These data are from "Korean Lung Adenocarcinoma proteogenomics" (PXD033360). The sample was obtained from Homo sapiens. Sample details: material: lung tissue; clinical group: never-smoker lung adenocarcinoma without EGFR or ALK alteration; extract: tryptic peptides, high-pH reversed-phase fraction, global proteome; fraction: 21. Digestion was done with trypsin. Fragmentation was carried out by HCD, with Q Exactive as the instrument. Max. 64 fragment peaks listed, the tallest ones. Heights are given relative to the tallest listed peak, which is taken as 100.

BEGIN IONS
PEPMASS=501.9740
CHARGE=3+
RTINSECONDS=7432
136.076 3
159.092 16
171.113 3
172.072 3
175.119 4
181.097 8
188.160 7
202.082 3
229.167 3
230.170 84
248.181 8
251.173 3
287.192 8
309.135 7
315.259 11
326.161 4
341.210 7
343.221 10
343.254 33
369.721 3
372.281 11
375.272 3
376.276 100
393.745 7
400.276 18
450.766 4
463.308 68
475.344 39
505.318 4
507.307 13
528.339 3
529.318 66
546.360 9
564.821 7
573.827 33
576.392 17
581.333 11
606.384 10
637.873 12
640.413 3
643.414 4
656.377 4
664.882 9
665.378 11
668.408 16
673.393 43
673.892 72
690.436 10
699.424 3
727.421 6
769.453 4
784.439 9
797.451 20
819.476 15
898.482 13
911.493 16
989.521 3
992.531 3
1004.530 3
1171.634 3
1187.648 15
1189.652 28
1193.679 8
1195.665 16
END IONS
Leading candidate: (tmt)-LWRENLSK(tmt)
Est. probability: 0.99
Mods: a TMT 6/10/11-plex tag on the N-terminus and a TMT 6/10/11-plex tag on K8 | Elemental formula: C63[13C]8H116N16[15N]2O17 | Precursor error: +1.8 ppm | Intensity explained: 44% | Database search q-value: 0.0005 | From protein: Coatomer subunit beta' (COPB2, P35606) | Residues the ladder does not order: W2-R3
Assigned peaks: 376.28 [y1], 230.17 [intact tag], 463.31 [y2], 343.25 [b1], 797.45 [b4-NH3], 576.39 [y3], 159.09 [immonium W], 668.41 [b3-NH3], 911.49 [b5-NH3], 819.48 [y5], 581.33 [y7(2+)], 315.26 [a1], 690.44 [y4], 343.22 [b3(2+)], 564.82 [b7(2+)]
Likely also present: (tmt)-GIEPTGNMVK(tmt) (3+, m/z 501.96): 400.28 [b2], 475.34 [y2], 529.32 [b3], 606.38 [y3], 727.42 [b5], 784.44 [b6], 898.48 [b7]